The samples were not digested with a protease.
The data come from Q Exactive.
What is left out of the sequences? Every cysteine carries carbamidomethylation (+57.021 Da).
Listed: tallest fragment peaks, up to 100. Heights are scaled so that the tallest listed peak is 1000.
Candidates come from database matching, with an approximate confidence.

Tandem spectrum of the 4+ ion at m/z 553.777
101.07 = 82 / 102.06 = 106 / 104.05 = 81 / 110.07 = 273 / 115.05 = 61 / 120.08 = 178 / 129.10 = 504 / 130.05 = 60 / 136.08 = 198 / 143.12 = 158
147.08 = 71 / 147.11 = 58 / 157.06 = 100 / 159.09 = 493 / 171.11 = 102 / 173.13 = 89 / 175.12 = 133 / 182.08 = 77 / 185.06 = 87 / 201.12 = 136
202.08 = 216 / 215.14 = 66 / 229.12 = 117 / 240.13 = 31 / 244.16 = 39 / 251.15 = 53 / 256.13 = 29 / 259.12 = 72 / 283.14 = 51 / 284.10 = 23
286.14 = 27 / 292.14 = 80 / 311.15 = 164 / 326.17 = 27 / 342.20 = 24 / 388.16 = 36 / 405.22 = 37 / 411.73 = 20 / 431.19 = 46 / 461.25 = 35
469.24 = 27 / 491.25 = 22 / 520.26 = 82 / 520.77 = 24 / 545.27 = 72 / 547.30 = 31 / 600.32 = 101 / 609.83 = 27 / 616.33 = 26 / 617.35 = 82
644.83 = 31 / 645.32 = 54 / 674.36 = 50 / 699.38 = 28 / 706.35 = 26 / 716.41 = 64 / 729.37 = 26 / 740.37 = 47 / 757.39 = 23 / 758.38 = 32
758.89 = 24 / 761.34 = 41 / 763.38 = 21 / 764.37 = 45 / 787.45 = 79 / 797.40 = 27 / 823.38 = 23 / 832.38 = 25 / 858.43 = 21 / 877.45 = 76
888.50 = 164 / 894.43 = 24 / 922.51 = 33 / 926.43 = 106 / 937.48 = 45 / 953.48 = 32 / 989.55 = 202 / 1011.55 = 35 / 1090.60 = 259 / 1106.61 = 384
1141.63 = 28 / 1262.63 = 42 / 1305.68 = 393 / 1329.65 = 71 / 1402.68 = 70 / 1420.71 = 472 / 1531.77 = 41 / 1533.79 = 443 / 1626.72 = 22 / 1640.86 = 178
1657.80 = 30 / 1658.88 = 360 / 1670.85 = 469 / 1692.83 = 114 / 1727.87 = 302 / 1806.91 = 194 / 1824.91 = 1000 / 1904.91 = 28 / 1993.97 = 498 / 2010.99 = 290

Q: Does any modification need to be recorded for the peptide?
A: Modifications to report: none.

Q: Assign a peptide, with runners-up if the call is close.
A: SNWPGHLDSQTTTAVGSAARR
Reliability: 0.99

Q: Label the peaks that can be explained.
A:
immonium H	110.07
int(AV-CO)	143.12
immonium W	159.09
int(AV)	171.11
y_1	175.12
b_2-NH3	185.06
int(LD-CO)	201.12
b_2	202.08
int(LD)	229.12
int(HL)	251.15
int(PGH)	292.14
b_3	388.16
int(PGHL)	405.22
y_6-NH3	600.32
y_12^2+	609.83
y_6	617.35
y_13-NH3^2+	644.83
y_7	716.41
y_15-NH3^2+	758.89
y_8	787.45
y_9	888.50
y_10	989.55
y_11	1090.60
y_13	1305.68
y_14	1420.71
y_15	1533.79
y_16	1670.85
y_17	1727.87
y_18-H2O	1806.91
y_18	1824.91
y_19-NH3	1993.97
y_19	2010.99

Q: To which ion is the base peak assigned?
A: The annotation at m/z 1824.91 is y_18, which stands for the last 18 residues (PGHLDSQTTTAVGSAARR), charge 1+.

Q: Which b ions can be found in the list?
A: b2 and b3.